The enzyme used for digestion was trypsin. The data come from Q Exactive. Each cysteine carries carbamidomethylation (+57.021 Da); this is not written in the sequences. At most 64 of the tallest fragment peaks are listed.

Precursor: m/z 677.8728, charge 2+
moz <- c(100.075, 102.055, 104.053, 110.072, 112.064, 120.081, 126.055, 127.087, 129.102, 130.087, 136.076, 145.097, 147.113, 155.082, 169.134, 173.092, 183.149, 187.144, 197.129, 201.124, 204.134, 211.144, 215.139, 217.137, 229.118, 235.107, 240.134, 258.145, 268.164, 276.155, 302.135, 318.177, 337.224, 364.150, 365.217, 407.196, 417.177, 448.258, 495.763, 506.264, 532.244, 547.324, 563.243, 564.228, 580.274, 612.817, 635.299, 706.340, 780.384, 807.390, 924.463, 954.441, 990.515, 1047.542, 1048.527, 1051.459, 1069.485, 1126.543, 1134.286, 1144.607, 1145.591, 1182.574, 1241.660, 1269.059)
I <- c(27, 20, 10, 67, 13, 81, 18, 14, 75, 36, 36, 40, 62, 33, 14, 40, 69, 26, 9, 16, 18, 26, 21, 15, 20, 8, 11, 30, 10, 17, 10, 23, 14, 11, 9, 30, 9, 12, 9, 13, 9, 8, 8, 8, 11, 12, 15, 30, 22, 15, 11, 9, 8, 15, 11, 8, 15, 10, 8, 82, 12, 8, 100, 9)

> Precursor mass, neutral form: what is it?
Subtract 1.00728 from the m/z and multiply the result by 2: 1353.731 Da.

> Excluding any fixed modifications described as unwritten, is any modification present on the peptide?
The answer is no.

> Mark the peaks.
y12	1241.660
y11	1144.607
Imm-F	120.081
y1-H2O	129.102
a2	183.149
y1	147.113
y1-NH3	130.087
internal PG	155.082
internal IT-CO	187.144
b2	211.144
y3	318.177
y7	780.384
internal IT	215.139
y2	204.134
internal TV	201.124
y10	1047.542
a4	337.224
internal PG-CO	127.087
y12-NH3²⁺	612.817
y5	580.274
internal GPI	268.164
b4	365.217
internal IT-H2O	197.129
y9²⁺	495.763
y5-NH3	563.243
y9	990.515

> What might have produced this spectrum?
LPPGPITVFDNGK (prob. 0.99)
Looks chimeric with: ATLDFTAEVMEK (2+, m/z 677.83): b2 173.092, y2 276.155, y3 407.196, y4 506.264, y6 706.340, y7 807.390, y9 1069.485, y10 1182.574